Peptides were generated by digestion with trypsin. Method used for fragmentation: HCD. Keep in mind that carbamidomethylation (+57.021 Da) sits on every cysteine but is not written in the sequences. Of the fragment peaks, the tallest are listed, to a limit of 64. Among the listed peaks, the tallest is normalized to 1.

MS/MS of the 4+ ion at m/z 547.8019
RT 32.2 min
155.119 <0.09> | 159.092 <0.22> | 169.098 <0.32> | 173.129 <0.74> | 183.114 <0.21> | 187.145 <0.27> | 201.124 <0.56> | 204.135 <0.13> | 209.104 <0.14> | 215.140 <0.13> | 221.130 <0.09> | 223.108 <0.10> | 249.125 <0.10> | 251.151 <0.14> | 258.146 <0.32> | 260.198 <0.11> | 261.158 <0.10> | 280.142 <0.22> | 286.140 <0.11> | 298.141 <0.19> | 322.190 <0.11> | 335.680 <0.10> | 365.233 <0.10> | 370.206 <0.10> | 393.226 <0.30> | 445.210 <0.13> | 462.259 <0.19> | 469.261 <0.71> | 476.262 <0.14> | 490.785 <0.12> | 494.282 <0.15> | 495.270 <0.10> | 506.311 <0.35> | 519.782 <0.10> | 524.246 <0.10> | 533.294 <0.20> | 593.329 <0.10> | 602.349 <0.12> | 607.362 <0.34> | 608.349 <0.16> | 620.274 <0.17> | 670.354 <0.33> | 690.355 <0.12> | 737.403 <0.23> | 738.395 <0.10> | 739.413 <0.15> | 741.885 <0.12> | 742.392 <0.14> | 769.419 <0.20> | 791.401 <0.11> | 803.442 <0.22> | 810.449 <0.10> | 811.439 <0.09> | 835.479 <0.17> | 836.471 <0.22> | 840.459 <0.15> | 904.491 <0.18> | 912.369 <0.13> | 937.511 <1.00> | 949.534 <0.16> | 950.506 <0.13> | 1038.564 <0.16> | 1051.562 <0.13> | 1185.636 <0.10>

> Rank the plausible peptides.
VTLAAHLPAEFTPAVHASLDK
Estimated confidence: 99%

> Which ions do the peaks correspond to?
169.10 [PA internal], 173.13 [a2], 183.11 [b2-H2O], 187.15 [TL-CO internal], 201.12 [b2], 209.10 [AH internal], 215.14 [TL internal], 221.13 [FT-CO internal], 249.13 [FT internal], 251.15 [HL internal], 258.15 [y5-H2O 2+], 280.14 [AAH internal], 298.14 [PAE internal], 322.19 [AHL internal], 335.68 [y6 2+], 393.23 [LAAH internal], 445.21 [PAEF internal], 462.26 [y4], 469.26 [y9 2+], 476.26 [PAVHA internal], 519.78 [y10 2+], 533.29 [y5], 593.33 [y11 2+], 670.35 [y6], 741.89 [y14 2+], 742.39 [y14 2+ 13C], 769.42 [y7], 840.46 [y8], 937.51 [y9], 1038.56 [y10], 1185.64 [y11]